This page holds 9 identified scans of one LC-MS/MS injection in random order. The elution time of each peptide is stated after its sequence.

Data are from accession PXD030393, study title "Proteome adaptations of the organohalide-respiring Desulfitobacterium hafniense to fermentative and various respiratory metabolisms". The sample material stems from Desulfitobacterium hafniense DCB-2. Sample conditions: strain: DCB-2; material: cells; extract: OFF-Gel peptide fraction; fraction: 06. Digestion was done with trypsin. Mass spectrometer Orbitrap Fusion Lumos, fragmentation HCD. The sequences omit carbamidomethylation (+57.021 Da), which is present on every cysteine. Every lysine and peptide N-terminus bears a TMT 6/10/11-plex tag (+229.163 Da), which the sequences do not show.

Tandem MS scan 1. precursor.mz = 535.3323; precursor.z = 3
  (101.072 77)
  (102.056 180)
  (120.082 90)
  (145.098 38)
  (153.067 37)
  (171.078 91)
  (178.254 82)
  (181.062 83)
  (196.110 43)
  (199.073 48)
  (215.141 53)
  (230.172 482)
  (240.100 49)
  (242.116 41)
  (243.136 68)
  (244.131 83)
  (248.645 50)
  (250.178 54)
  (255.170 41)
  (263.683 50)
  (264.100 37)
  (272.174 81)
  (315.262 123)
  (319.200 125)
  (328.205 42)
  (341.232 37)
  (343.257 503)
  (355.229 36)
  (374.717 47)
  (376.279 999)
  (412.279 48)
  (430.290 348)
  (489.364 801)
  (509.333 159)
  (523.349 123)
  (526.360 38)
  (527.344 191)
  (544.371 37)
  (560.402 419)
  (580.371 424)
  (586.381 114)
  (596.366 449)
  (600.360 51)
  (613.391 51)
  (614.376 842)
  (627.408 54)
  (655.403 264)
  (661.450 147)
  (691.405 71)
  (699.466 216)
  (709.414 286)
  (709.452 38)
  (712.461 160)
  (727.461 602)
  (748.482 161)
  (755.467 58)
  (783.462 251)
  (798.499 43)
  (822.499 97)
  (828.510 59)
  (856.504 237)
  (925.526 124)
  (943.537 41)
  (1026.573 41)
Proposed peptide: LSPSLESTALK (99%)
Matched peaks:
  (101.072 77) "?"
  (102.056 180) "E immonium"
  (120.082 90) "?"
  (145.098 38) "?"
  (153.067 37) "?"
  (171.078 91) "?"
  (178.254 82) "?"
  (181.062 83) "?"
  (196.110 43) "?"
  (199.073 48) "?"
  (215.141 53) "int LE-CO"
  (230.172 482) "intact tag"
  (240.100 49) "?"
  (242.116 41) "?"
  (243.136 68) "int LE"
  (244.131 83) "?"
  (248.645 50) "?"
  (250.178 54) "?"
  (255.170 41) "?"
  (263.683 50) "?"
  (264.100 37) "?"
  (272.174 81) "?"
  (315.262 123) "a1"
  (319.200 125) "?"
  (328.205 42) "?"
  (341.232 37) "?"
  (343.257 503) "b1"
  (355.229 36) "?"
  (374.717 47) "?"
  (376.279 999) "y1"
  (412.279 48) "b2-H2O"
  (430.290 348) "b2"
  (489.364 801) "y2"
  (509.333 159) "b3-H2O"
  (523.349 123) "?"
  (526.360 38) "?"
  (527.344 191) "b3"
  (544.371 37) "?"
  (560.402 419) "y3"
  (580.371 424) "?"
  (586.381 114) "a4"
  (596.366 449) "b4-H2O"
  (600.360 51) "?"
  (613.391 51) "?"
  (614.376 842) "b4"
  (627.408 54) "?"
  (655.403 264) "?"
  (661.450 147) "y4"
  (691.405 71) "?"
  (699.466 216) "a5"
  (709.414 286) "?"
  (709.452 38) "b5-H2O"
  (712.461 160) "?"
  (727.461 602) "b5"
  (748.482 161) "y5"
  (755.467 58) "?"
  (783.462 251) "?"
  (798.499 43) "?"
  (822.499 97) "?"
  (828.510 59) "a6"
  (856.504 237) "b6"
  (925.526 124) "b7-H2O"
  (943.537 41) "b7"
  (1026.573 41) "b8-H2O"
Recorded at 88.7 min

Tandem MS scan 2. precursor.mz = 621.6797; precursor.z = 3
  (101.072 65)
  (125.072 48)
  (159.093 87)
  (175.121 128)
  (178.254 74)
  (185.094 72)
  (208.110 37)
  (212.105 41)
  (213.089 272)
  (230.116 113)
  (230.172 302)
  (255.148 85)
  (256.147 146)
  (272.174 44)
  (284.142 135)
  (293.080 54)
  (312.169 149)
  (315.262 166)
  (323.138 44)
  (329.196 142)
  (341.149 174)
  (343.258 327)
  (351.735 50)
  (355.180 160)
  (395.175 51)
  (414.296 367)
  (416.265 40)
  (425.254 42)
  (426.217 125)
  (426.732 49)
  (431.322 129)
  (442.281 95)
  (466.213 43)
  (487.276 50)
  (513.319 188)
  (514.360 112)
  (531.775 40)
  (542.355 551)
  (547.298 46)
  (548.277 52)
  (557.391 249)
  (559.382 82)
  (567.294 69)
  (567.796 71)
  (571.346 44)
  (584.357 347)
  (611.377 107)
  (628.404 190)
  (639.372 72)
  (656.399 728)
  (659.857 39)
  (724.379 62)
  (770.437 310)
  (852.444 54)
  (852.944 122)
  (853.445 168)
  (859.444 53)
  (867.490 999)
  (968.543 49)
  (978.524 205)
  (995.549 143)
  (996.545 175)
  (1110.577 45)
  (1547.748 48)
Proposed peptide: IAQNPDQPWAAIGPR (99%)
Matched peaks:
  (101.072 65) "Q immonium"
  (125.072 48) "?"
  (159.093 87) "W immonium"
  (175.121 128) "y1"
  (178.254 74) "?"
  (185.094 72) "int PD-CO"
  (208.110 37) "?"
  (212.105 41) "int NP"
  (213.089 272) "int PD"
  (230.116 113) "?"
  (230.172 302) "intact tag"
  (255.148 85) "y2-NH3"
  (256.147 146) "int PW-CO"
  (272.174 44) "y2"
  (284.142 135) "int PW"
  (293.080 54) "?"
  (312.169 149) "y3-NH3"
  (315.262 166) "a1"
  (323.138 44) "?"
  (329.196 142) "y3"
  (341.149 174) "int PDQ"
  (343.258 327) "b1"
  (351.735 50) "?"
  (355.180 160) "int PWA"
  (395.175 51) "?"
  (414.296 367) "b2"
  (416.265 40) "?"
  (425.254 42) "y4-NH3"
  (426.217 125) "int PWAA"
  (426.732 49) "?"
  (431.322 129) "?"
  (442.281 95) "y4"
  (466.213 43) "?"
  (487.276 50) "?"
  (513.319 188) "y5"
  (514.360 112) "a3"
  (531.775 40) "?"
  (542.355 551) "b3"
  (547.298 46) "?"
  (548.277 52) "?"
  (557.391 249) "?"
  (559.382 82) "?"
  (567.294 69) "?"
  (567.796 71) "?"
  (571.346 44) "?"
  (584.357 347) "y6"
  (611.377 107) "?"
  (628.404 190) "a4"
  (639.372 72) "b4-NH3"
  (656.399 728) "b4"
  (659.857 39) "?"
  (724.379 62) "?"
  (770.437 310) "y7"
  (852.444 54) "?"
  (852.944 122) "?"
  (853.445 168) "?"
  (859.444 53) "?"
  (867.490 999) "y8"
  (968.543 49) "a7"
  (978.524 205) "b7-H2O"
  (995.549 143) "y9"
  (996.545 175) "b7"
  (1110.577 45) "y10"
  (1547.748 48) "?"
Recorded at 90.3 min

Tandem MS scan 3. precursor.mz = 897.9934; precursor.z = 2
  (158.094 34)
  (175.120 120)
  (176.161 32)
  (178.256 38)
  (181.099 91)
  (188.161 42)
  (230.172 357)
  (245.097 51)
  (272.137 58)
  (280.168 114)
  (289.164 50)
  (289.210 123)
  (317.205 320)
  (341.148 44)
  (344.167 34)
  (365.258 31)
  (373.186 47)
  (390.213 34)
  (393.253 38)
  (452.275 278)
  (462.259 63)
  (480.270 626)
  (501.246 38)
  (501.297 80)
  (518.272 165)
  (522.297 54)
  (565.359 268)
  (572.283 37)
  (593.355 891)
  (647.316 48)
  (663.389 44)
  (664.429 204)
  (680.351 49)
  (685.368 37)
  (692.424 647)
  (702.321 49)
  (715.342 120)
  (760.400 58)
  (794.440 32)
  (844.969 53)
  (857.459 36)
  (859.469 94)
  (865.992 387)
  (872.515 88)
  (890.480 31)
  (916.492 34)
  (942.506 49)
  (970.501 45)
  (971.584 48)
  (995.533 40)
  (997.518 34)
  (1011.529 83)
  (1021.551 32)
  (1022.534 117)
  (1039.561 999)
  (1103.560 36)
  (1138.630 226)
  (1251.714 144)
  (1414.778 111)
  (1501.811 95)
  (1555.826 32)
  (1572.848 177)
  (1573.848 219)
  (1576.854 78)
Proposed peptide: SYLVPM(ox)VIEQTNR (99%)
Matched peaks:
  (158.094 34) "y1-NH3"
  (175.120 120) "y1"
  (176.161 32) "?"
  (178.256 38) "?"
  (181.099 91) "?"
  (188.161 42) "?"
  (230.172 357) "intact tag"
  (245.097 51) "int PM(ox)"
  (272.137 58) "y2-NH3"
  (280.168 114) "?"
  (289.164 50) "y2"
  (289.210 123) "a1"
  (317.205 320) "b1"
  (341.148 44) "?"
  (344.167 34) "int VPM(ox)"
  (365.258 31) "?"
  (373.186 47) "y3-NH3"
  (390.213 34) "y3"
  (393.253 38) "?"
  (452.275 278) "a2"
  (462.259 63) "b2-H2O"
  (480.270 626) "b2"
  (501.246 38) "y4-NH3"
  (501.297 80) "?"
  (518.272 165) "y4"
  (522.297 54) "?"
  (565.359 268) "a3"
  (572.283 37) "?"
  (593.355 891) "b3"
  (647.316 48) "y5"
  (663.389 44) "?"
  (664.429 204) "a4"
  (680.351 49) "?"
  (685.368 37) "?"
  (692.424 647) "b4"
  (702.321 49) "?"
  (715.342 120) "?"
  (760.400 58) "y6"
  (794.440 32) "?"
  (844.969 53) "?"
  (857.459 36) "?"
  (859.469 94) "y7"
  (865.992 387) "precursor-CH4SO²⁺"
  (872.515 88) "b6-CH4SO"
  (890.480 31) "?"
  (916.492 34) "?"
  (942.506 49) "y8-CH4SO"
  (970.501 45) "?"
  (971.584 48) "b7-CH4SO"
  (995.533 40) "?"
  (997.518 34) "?"
  (1011.529 83) "?"
  (1021.551 32) "?"
  (1022.534 117) "?"
  (1039.561 999) "y9-CH4SO"
  (1103.560 36) "y9"
  (1138.630 226) "y10-CH4SO"
  (1251.714 144) "y11-CH4SO"
  (1414.778 111) "y12-CH4SO"
  (1501.811 95) "?"
  (1555.826 32) "?"
  (1572.848 177) "?"
  (1573.848 219) "?"
  (1576.854 78) "?"
Recorded at 90.9 min

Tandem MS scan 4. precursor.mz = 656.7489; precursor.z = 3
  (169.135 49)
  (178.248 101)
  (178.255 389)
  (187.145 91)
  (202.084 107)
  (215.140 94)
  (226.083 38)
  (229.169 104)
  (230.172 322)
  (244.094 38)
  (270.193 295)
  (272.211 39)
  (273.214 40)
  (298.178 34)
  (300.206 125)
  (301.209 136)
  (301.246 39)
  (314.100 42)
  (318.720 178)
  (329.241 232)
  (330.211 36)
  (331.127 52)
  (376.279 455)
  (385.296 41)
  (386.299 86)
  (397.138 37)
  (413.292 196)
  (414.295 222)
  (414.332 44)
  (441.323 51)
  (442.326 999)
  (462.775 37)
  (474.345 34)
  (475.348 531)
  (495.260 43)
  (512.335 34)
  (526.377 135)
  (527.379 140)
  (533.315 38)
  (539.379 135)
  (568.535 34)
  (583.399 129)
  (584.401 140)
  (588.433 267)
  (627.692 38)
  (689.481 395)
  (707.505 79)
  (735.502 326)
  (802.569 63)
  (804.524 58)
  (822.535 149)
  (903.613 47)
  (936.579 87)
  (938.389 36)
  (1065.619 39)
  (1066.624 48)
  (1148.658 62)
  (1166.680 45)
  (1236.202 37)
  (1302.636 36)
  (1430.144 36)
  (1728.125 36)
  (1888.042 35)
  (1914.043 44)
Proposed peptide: VLPPVSNETITLVK (99%)
Matched peaks:
  (169.135 49) "?"
  (178.248 101) "?"
  (178.255 389) "?"
  (187.145 91) "int TI-CO"
  (202.084 107) "int SN"
  (215.140 94) "int TI"
  (226.083 38) "int NE-H2O"
  (229.169 104) "?"
  (230.172 322) "intact tag"
  (244.094 38) "int NE"
  (270.193 295) "?"
  (272.211 39) "?"
  (273.214 40) "?"
  (298.178 34) "?"
  (300.206 125) "?"
  (301.209 136) "?"
  (301.246 39) "a1"
  (314.100 42) "?"
  (318.720 178) "?"
  (329.241 232) "b1"
  (330.211 36) "?"
  (331.127 52) "int SNE"
  (376.279 455) "y1"
  (385.296 41) "?"
  (386.299 86) "?"
  (397.138 37) "?"
  (413.292 196) "?"
  (414.295 222) "?"
  (414.332 44) "a2"
  (441.323 51) "?"
  (442.326 999) "b2"
  (462.775 37) "?"
  (474.345 34) "?"
  (475.348 531) "y2"
  (495.260 43) "int PPVSN"
  (512.335 34) "?"
  (526.377 135) "?"
  (527.379 140) "?"
  (533.315 38) "?"
  (539.379 135) "b3"
  (568.535 34) "?"
  (583.399 129) "?"
  (584.401 140) "?"
  (588.433 267) "y3"
  (627.692 38) "?"
  (689.481 395) "y4"
  (707.505 79) "a5"
  (735.502 326) "b5"
  (802.569 63) "y5"
  (804.524 58) "b6-H2O"
  (822.535 149) "b6"
  (903.613 47) "y6"
  (936.579 87) "b7"
  (938.389 36) "?"
  (1065.619 39) "b8"
  (1066.624 48) "b8 M+1"
  (1148.658 62) "b9-H2O"
  (1166.680 45) "b9"
  (1236.202 37) "?"
  (1302.636 36) "?"
  (1430.144 36) "?"
  (1728.125 36) "?"
  (1888.042 35) "?"
  (1914.043 44) "?"
Recorded at 106.5 min

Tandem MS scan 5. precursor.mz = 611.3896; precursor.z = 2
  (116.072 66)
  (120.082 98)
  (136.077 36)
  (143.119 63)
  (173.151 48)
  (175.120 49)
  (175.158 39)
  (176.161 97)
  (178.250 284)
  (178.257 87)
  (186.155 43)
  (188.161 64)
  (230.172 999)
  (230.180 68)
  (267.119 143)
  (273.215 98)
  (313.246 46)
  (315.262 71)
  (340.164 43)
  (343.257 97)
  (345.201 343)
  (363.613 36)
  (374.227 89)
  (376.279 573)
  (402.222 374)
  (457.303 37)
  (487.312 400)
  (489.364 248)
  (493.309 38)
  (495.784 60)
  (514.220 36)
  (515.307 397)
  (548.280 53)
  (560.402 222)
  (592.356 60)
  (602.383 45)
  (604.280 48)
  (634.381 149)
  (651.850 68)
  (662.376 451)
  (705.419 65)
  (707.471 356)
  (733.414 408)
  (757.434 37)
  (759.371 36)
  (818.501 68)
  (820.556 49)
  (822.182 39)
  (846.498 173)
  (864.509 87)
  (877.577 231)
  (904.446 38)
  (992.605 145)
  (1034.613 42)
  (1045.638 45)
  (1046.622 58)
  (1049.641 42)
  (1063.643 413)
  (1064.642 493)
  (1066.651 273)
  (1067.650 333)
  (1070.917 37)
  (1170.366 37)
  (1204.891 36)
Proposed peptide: DGIFALK (99%)
Matched peaks:
  (116.072 66) "?"
  (120.082 98) "F immonium"
  (136.077 36) "?"
  (143.119 63) "?"
  (173.151 48) "?"
  (175.120 49) "?"
  (175.158 39) "?"
  (176.161 97) "?"
  (178.250 284) "?"
  (178.257 87) "?"
  (186.155 43) "?"
  (188.161 64) "?"
  (230.172 999) "intact tag"
  (230.180 68) "?"
  (267.119 143) "?"
  (273.215 98) "?"
  (313.246 46) "?"
  (315.262 71) "?"
  (340.164 43) "?"
  (343.257 97) "?"
  (345.201 343) "b1"
  (363.613 36) "?"
  (374.227 89) "a2"
  (376.279 573) "y1"
  (402.222 374) "b2"
  (457.303 37) "?"
  (487.312 400) "a3"
  (489.364 248) "y2"
  (493.309 38) "?"
  (495.784 60) "?"
  (514.220 36) "?"
  (515.307 397) "b3"
  (548.280 53) "?"
  (560.402 222) "y3"
  (592.356 60) "?"
  (602.383 45) "precursor-H2O²⁺"
  (604.280 48) "?"
  (634.381 149) "a4"
  (651.850 68) "?"
  (662.376 451) "b4"
  (705.419 65) "a5"
  (707.471 356) "y4"
  (733.414 408) "b5"
  (757.434 37) "?"
  (759.371 36) "?"
  (818.501 68) "a6"
  (820.556 49) "y5"
  (822.182 39) "?"
  (846.498 173) "b6"
  (864.509 87) "?"
  (877.577 231) "y6"
  (904.446 38) "?"
  (992.605 145) "?"
  (1034.613 42) "?"
  (1045.638 45) "?"
  (1046.622 58) "?"
  (1049.641 42) "?"
  (1063.643 413) "?"
  (1064.642 493) "?"
  (1066.651 273) "?"
  (1067.650 333) "?"
  (1070.917 37) "?"
  (1170.366 37) "?"
  (1204.891 36) "?"
Recorded at 95.7 min

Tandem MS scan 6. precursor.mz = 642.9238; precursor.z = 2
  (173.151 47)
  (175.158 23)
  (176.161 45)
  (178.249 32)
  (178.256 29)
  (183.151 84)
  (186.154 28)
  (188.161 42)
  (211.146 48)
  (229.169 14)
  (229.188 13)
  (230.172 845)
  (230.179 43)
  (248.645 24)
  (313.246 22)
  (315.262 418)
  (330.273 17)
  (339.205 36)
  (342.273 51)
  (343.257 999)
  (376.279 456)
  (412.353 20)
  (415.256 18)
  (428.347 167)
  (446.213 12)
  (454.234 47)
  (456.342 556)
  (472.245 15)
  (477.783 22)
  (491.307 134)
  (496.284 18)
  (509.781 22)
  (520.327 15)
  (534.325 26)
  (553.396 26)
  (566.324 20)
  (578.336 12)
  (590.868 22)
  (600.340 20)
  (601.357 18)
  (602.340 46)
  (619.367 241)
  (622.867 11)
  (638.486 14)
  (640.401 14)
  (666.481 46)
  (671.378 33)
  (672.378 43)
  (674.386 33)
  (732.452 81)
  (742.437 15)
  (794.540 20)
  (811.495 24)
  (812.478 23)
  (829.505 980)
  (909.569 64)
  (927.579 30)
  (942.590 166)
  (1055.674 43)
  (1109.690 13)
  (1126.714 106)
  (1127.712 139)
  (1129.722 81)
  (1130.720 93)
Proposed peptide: LIPIQDK (99%)
Matched peaks:
  (173.151 47) "?"
  (175.158 23) "?"
  (176.161 45) "?"
  (178.249 32) "?"
  (178.256 29) "?"
  (183.151 84) "int IP-CO"
  (186.154 28) "?"
  (188.161 42) "?"
  (211.146 48) "int IP"
  (229.169 14) "?"
  (229.188 13) "?"
  (230.172 845) "intact tag"
  (230.179 43) "?"
  (248.645 24) "?"
  (313.246 22) "?"
  (315.262 418) "a1"
  (330.273 17) "?"
  (339.205 36) "int PIQ"
  (342.273 51) "?"
  (343.257 999) "b1"
  (376.279 456) "y1"
  (412.353 20) "?"
  (415.256 18) "y5²⁺"
  (428.347 167) "a2"
  (446.213 12) "?"
  (454.234 47) "int PIQD"
  (456.342 556) "b2"
  (472.245 15) "?"
  (477.783 22) "?"
  (491.307 134) "y2"
  (496.284 18) "?"
  (509.781 22) "?"
  (520.327 15) "?"
  (534.325 26) "?"
  (553.396 26) "b3"
  (566.324 20) "?"
  (578.336 12) "?"
  (590.868 22) "?"
  (600.340 20) "?"
  (601.357 18) "y3-H2O"
  (602.340 46) "y3-NH3"
  (619.367 241) "y3"
  (622.867 11) "?"
  (638.486 14) "a4"
  (640.401 14) "?"
  (666.481 46) "b4"
  (671.378 33) "?"
  (672.378 43) "?"
  (674.386 33) "?"
  (732.452 81) "y4"
  (742.437 15) "?"
  (794.540 20) "b5"
  (811.495 24) "y5-H2O"
  (812.478 23) "y5-NH3"
  (829.505 980) "y5"
  (909.569 64) "b6"
  (927.579 30) "?"
  (942.590 166) "y6"
  (1055.674 43) "?"
  (1109.690 13) "?"
  (1126.714 106) "?"
  (1127.712 139) "?"
  (1129.722 81) "?"
  (1130.720 93) "?"
Recorded at 89.1 min

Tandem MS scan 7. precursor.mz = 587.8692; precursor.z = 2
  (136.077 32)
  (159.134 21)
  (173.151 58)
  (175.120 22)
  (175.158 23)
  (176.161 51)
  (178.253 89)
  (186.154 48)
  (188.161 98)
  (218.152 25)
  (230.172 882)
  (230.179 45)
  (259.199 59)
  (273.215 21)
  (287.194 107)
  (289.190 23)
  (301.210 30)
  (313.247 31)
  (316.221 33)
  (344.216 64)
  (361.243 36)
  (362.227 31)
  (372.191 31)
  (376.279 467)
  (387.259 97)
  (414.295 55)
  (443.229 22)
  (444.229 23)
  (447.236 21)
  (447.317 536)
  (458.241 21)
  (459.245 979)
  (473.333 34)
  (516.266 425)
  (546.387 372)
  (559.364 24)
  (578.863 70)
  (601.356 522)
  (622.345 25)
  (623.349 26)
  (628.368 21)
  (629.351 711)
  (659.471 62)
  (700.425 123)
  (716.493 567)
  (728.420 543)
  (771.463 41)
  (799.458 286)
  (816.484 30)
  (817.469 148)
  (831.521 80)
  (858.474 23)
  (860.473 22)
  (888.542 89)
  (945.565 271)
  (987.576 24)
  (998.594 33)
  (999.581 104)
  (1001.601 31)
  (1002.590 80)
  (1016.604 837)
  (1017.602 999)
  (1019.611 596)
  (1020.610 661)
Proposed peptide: GGDGIVAK (99%)
Matched peaks:
  (136.077 32) "?"
  (159.134 21) "?"
  (173.151 58) "?"
  (175.120 22) "?"
  (175.158 23) "?"
  (176.161 51) "?"
  (178.253 89) "?"
  (186.154 48) "?"
  (188.161 98) "?"
  (218.152 25) "?"
  (230.172 882) "intact tag"
  (230.179 45) "?"
  (259.199 59) "a1"
  (273.215 21) "?"
  (287.194 107) "b1"
  (289.190 23) "?"
  (301.210 30) "?"
  (313.247 31) "?"
  (316.221 33) "a2"
  (344.216 64) "b2"
  (361.243 36) "?"
  (362.227 31) "?"
  (372.191 31) "?"
  (376.279 467) "y1"
  (387.259 97) "?"
  (414.295 55) "?"
  (443.229 22) "?"
  (444.229 23) "?"
  (447.236 21) "?"
  (447.317 536) "y2"
  (458.241 21) "?"
  (459.245 979) "b3"
  (473.333 34) "?"
  (516.266 425) "b4"
  (546.387 372) "y3"
  (559.364 24) "?"
  (578.863 70) "precursor-H2O²⁺"
  (601.356 522) "a5"
  (622.345 25) "?"
  (623.349 26) "?"
  (628.368 21) "?"
  (629.351 711) "b5"
  (659.471 62) "y4"
  (700.425 123) "a6"
  (716.493 567) "y5"
  (728.420 543) "b6"
  (771.463 41) "a7"
  (799.458 286) "b7"
  (816.484 30) "?"
  (817.469 148) "?"
  (831.521 80) "y6"
  (858.474 23) "?"
  (860.473 22) "?"
  (888.542 89) "y7"
  (945.565 271) "?"
  (987.576 24) "?"
  (998.594 33) "?"
  (999.581 104) "?"
  (1001.601 31) "?"
  (1002.590 80) "?"
  (1016.604 837) "?"
  (1017.602 999) "?"
  (1019.611 596) "?"
  (1020.610 661) "?"
Recorded at 64.4 min

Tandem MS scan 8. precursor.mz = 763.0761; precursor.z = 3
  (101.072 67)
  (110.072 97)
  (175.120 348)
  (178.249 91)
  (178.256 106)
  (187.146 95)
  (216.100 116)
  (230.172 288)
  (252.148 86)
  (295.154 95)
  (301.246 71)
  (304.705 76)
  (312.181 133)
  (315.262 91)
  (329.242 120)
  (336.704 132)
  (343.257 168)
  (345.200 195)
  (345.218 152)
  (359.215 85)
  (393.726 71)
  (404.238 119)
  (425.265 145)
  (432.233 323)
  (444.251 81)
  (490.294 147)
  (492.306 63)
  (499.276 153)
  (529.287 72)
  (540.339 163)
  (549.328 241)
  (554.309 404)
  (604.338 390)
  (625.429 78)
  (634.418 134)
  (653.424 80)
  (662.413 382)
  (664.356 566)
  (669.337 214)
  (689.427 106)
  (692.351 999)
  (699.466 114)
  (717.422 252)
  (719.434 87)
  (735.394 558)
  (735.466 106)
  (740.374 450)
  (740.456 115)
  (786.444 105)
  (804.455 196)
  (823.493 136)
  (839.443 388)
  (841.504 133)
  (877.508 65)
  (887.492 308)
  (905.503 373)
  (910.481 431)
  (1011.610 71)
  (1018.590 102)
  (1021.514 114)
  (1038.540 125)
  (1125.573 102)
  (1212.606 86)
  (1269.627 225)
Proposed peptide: LM(ox)NISTIGSSQAVADELHR (99%)
Matched peaks:
  (101.072 67) "Q immonium"
  (110.072 97) "H immonium"
  (175.120 348) "y1"
  (178.249 91) "?"
  (178.256 106) "?"
  (187.146 95) "?"
  (216.100 116) "int SQ"
  (230.172 288) "intact tag"
  (252.148 86) "?"
  (295.154 95) "y2-NH3"
  (301.246 71) "?"
  (304.705 76) "?"
  (312.181 133) "y2"
  (315.262 91) "a1"
  (329.242 120) "?"
  (336.704 132) "?"
  (343.257 168) "b1"
  (345.200 195) "?"
  (345.218 152) "?"
  (359.215 85) "?"
  (393.726 71) "?"
  (404.238 119) "?"
  (425.265 145) "y3"
  (432.233 323) "?"
  (444.251 81) "?"
  (490.294 147) "b2"
  (492.306 63) "?"
  (499.276 153) "?"
  (529.287 72) "?"
  (540.339 163) "b3-CH4SO"
  (549.328 241) "?"
  (554.309 404) "y4"
  (604.338 390) "b3"
  (625.429 78) "?"
  (634.418 134) "?"
  (653.424 80) "b4-CH4SO"
  (662.413 382) "?"
  (664.356 566) "?"
  (669.337 214) "y5"
  (689.427 106) "a4"
  (692.351 999) "?"
  (699.466 114) "?"
  (717.422 252) "b4"
  (719.434 87) "?"
  (735.394 558) "?"
  (735.466 106) "?"
  (740.374 450) "y6"
  (740.456 115) "b5-CH4SO"
  (786.444 105) "b5-H2O"
  (804.455 196) "b5"
  (823.493 136) "?"
  (839.443 388) "y7"
  (841.504 133) "b6-CH4SO"
  (877.508 65) "a6"
  (887.492 308) "b6-H2O"
  (905.503 373) "b6"
  (910.481 431) "y8"
  (1011.610 71) "b8-CH4SO"
  (1018.590 102) "b7"
  (1021.514 114) "y9-NH3"
  (1038.540 125) "y9"
  (1125.573 102) "y10"
  (1212.606 86) "y11"
  (1269.627 225) "y12"
Recorded at 86.2 min

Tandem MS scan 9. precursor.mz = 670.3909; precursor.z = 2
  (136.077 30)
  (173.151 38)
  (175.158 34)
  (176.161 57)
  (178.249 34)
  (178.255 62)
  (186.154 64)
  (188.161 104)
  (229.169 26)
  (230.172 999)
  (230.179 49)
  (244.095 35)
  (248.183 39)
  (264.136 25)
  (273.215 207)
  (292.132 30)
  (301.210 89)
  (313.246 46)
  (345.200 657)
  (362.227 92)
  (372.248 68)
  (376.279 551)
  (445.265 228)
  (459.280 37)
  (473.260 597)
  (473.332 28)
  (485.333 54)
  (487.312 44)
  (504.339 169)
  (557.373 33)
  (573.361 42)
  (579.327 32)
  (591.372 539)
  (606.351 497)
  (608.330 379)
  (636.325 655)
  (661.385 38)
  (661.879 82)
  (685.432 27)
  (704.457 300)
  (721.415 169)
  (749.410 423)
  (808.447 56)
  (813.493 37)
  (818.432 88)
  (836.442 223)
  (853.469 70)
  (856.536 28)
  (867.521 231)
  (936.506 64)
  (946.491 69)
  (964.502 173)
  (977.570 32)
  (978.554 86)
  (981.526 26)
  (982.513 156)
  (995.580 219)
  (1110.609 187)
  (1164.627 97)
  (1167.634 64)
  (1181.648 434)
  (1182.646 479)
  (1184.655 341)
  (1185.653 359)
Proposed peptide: DQYLSQK (99%)
Matched peaks:
  (136.077 30) "Y immonium"
  (173.151 38) "?"
  (175.158 34) "?"
  (176.161 57) "?"
  (178.249 34) "?"
  (178.255 62) "?"
  (186.154 64) "?"
  (188.161 104) "?"
  (229.169 26) "?"
  (230.172 999) "intact tag"
  (230.179 49) "?"
  (244.095 35) "?"
  (248.183 39) "?"
  (264.136 25) "int QY-CO"
  (273.215 207) "?"
  (292.132 30) "int QY"
  (301.210 89) "?"
  (313.246 46) "?"
  (345.200 657) "b1"
  (362.227 92) "?"
  (372.248 68) "?"
  (376.279 551) "y1"
  (445.265 228) "a2"
  (459.280 37) "?"
  (473.260 597) "b2"
  (473.332 28) "?"
  (485.333 54) "?"
  (487.312 44) "y2-NH3"
  (504.339 169) "y2"
  (557.373 33) "?"
  (573.361 42) "y3-H2O"
  (579.327 32) "?"
  (591.372 539) "y3"
  (606.351 497) "?"
  (608.330 379) "a3"
  (636.325 655) "b3"
  (661.385 38) "precursor-H2O²⁺"
  (661.879 82) "precursor-NH3²⁺"
  (685.432 27) "?"
  (704.457 300) "y4"
  (721.415 169) "a4"
  (749.410 423) "b4"
  (808.447 56) "a5"
  (813.493 37) "?"
  (818.432 88) "b5-H2O"
  (836.442 223) "b5"
  (853.469 70) "?"
  (856.536 28) "?"
  (867.521 231) "y5"
  (936.506 64) "a6"
  (946.491 69) "b6-H2O"
  (964.502 173) "b6"
  (977.570 32) "y6-H2O"
  (978.554 86) "y6-NH3"
  (981.526 26) "?"
  (982.513 156) "?"
  (995.580 219) "y6"
  (1110.609 187) "?"
  (1164.627 97) "?"
  (1167.634 64) "?"
  (1181.648 434) "?"
  (1182.646 479) "?"
  (1184.655 341) "?"
  (1185.653 359) "?"
Recorded at 65.7 min